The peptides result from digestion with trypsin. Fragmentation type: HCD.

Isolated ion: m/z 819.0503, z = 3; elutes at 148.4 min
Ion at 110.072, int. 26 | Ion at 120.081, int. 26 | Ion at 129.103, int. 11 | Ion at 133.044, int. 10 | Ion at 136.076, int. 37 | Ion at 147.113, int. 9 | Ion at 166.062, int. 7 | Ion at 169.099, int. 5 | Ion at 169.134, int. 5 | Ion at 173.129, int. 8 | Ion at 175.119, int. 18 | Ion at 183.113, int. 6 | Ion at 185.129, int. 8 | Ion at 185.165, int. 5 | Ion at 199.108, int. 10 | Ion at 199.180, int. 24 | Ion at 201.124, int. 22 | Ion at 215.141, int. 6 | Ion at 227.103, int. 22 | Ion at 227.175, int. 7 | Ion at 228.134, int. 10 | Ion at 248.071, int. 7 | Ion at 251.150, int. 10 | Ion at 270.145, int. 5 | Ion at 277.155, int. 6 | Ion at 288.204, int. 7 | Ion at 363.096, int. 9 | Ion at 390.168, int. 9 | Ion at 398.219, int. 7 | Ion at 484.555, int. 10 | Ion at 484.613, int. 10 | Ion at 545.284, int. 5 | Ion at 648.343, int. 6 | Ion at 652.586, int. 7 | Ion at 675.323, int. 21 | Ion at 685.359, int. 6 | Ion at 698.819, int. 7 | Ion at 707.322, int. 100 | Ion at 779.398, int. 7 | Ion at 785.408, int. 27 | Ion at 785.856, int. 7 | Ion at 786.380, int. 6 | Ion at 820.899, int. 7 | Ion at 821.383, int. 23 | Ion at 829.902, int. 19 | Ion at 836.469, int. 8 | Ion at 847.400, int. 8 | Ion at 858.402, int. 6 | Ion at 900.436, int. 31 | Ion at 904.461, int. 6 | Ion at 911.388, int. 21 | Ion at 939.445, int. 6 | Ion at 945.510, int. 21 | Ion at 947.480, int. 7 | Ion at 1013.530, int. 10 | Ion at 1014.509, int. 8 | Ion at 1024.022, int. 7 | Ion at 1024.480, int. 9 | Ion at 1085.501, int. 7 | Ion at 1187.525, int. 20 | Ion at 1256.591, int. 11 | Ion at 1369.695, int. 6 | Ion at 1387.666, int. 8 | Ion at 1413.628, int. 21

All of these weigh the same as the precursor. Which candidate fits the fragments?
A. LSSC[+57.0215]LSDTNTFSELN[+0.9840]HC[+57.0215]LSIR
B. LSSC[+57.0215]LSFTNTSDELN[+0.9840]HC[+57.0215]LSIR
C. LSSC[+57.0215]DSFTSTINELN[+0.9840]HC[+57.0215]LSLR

C.

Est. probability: 0.99
Assigned peaks: 175.12 = y1 +R, 288.20 = y2 +L, 648.34 = y5 +C[+57.0215]LS, 785.41 = y6 +H, 900.44 = y7 +N[+0.9840], 1013.53 = y8 +L, 1256.59 = y10 +NE, 1369.70 = y11 +I, 685.36 = y11^2+, 779.40 = y13^2+ +ST, 829.90 = y14^2+ +T, 201.12 = b2 +LS, 820.90 = y14-18^2+, 821.38 = y14-17^2+, 183.11 = b2-18, 270.15 = b3-18, 173.13 = a2, 363.10 = SC[+57.0215]D internal, 110.07 = immonium H, 120.08 = immonium F, 133.04 = immonium C(cam)